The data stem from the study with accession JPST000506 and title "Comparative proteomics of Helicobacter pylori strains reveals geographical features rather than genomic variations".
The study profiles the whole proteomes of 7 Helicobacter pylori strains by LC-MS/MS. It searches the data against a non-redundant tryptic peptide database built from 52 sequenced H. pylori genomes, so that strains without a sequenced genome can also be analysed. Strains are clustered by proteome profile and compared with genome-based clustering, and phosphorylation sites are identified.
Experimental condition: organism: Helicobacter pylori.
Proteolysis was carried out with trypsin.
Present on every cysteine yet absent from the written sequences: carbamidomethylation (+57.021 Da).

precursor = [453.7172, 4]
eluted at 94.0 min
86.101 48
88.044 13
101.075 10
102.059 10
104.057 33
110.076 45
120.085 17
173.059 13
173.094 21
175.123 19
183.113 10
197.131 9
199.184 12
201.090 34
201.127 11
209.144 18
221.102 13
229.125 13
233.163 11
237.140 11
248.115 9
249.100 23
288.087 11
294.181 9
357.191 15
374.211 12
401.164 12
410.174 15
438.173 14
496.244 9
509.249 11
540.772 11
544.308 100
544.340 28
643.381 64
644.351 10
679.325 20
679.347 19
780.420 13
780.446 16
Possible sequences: {"AEIDGDMGDQHVGLQAR": 0.90}
Theoretical neutral mass: 1810.8268 Da; Share of listed intensity explained: 38%; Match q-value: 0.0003; Taxon: Helicobacter pylori; Observed mass: 1810.840 Da; Order not fixed by the main ion series: A1-E2, I3-M7, G8-Q10, G13-L14, Q15-R17
Peak identities:
86.101 48 [n/a]
88.044 13 [n/a]
101.075 10 [n/a]
102.059 10 [n/a]
104.057 33 [n/a]
110.076 45 [n/a]
120.085 17 [n/a]
173.059 13 [n/a]
173.094 21 [a2]
175.123 19 [n/a]
183.113 10 [n/a]
197.131 9 [n/a]
199.184 12 [n/a]
201.090 34 [b2]
201.127 11 [n/a]
209.144 18 [n/a]
221.102 13 [n/a]
229.125 13 [y2-NH3]
233.163 11 [n/a]
237.140 11 [n/a]
248.115 9 [n/a]
249.100 23 [n/a]
288.087 11 [n/a]
294.181 9 [n/a]
357.191 15 [y3-NH3]
374.211 12 [y3]
401.164 12 [IDGD internal]
410.174 15 [n/a]
438.173 14 [n/a]
496.244 9 [n/a]
509.249 11 [n/a]
540.772 11 [y10++]
544.308 100 [y5]
544.340 28 [n/a]
643.381 64 [y6]
644.351 10 [n/a]
679.325 20 [n/a]
679.347 19 [n/a]
780.420 13 [n/a]
780.446 16 [y7]